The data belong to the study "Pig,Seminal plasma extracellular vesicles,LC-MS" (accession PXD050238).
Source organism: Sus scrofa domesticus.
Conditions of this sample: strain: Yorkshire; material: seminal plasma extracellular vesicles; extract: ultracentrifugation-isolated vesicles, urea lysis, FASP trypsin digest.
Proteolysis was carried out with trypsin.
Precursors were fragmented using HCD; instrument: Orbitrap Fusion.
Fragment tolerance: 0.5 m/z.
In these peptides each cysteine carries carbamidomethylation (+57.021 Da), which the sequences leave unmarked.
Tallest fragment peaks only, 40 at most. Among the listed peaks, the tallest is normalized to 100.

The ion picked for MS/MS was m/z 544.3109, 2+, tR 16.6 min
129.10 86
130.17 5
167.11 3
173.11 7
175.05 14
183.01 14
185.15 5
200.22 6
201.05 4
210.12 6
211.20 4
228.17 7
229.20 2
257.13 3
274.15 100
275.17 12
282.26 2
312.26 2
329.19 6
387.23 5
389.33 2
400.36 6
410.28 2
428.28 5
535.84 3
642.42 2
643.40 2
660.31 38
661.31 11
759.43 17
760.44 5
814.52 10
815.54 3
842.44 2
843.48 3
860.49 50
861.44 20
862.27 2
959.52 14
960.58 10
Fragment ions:
m/z 175.05: y1 +R
m/z 274.15: y2 +V
m/z 389.33: y3 +D
m/z 660.31: y6 +N(deam)GV
m/z 759.43: y7 +V
m/z 860.49: y8 +T
m/z 959.52: y9 +V
m/z 228.17: b2 +KV
m/z 329.19: b3 +T
m/z 428.28: b4 +V
m/z 814.52: b8
m/z 257.13: y2-NH3
m/z 642.42: y6-H2O
m/z 842.44: y8-H2O
m/z 843.48: y8-NH3
m/z 210.12: b2-H2O
m/z 312.26: b3-NH3
m/z 410.28: b4-H2O
m/z 200.22: a2
m/z 400.36: a4
m/z 661.31: y6 isotope
m/z 760.44: y7 isotope
m/z 815.54: b8 isotope
m/z 861.44: y8 isotope
m/z 960.58: y9 isotope
Peptide matches: {"KVTVN(deam)GVDVR": "85%", "another sequence or form": "15%"}
Molecular formula: C46H82N14O16
Calculated mass: 1086.6033 Da
Error: +3.6 ppm
Explained intensity: 69%
Bonds covered: 7 of 9